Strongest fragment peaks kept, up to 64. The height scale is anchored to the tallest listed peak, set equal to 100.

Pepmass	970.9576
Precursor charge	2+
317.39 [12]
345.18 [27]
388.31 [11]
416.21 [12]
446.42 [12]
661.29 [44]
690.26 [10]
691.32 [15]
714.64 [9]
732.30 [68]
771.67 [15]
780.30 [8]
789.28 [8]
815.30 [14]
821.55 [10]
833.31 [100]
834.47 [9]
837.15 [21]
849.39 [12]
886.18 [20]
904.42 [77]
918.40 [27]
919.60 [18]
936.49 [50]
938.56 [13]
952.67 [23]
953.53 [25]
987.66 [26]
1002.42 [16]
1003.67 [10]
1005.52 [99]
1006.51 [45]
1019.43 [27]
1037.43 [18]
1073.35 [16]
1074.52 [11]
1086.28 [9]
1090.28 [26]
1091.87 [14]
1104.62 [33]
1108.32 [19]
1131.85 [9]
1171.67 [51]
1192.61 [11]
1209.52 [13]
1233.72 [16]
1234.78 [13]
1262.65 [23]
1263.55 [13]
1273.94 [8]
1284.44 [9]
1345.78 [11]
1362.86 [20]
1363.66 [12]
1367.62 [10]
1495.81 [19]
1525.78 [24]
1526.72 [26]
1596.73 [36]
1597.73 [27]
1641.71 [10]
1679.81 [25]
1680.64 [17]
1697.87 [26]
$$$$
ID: [Carbamidomethyl]-SDGVYEEVTATASQTTPK (low, 60%); else SD[Carbamidomethyl]GVYEEVTATASQTTPK (very low, 10%)
The site of the modification is ambiguous.
Identified fragments, taking the likeliest candidate:
ion	m/z
y8	833.31
y10	1005.52
y9	904.42
y7	732.30
b8	936.49
y10 iso1	1006.51
y6	661.29
b15	1596.73
y11	1104.62
b15 iso1	1597.73
b9-H2O	1019.43
b8-H2O	918.40
y3	345.18
y14 iso1	1526.72
b16	1697.87
b16-H2O	1679.81
y14	1525.78
b12-H2O	1262.65
b7	837.15
y13	1362.86
b10	1108.32
b14	1495.81
b8-H2O iso1	919.60
b9	1037.43
b16-H2O iso1	1680.64
y12	1233.72
b11	1209.52
y12 iso1	1234.78
b12-H2O iso1	1263.55
b4	416.21
y4	446.42
a4	388.31
b6-H2O	690.26
b13	1367.62
y8 iso1	834.47

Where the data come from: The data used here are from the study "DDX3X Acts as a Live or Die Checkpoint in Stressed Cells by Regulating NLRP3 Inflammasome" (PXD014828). Sample origin: Mus musculus. Protease for the digest: trypsin. The spectra were recorded on Q Exactive. The fragment scans are low resolution (about ±0.5 m/z).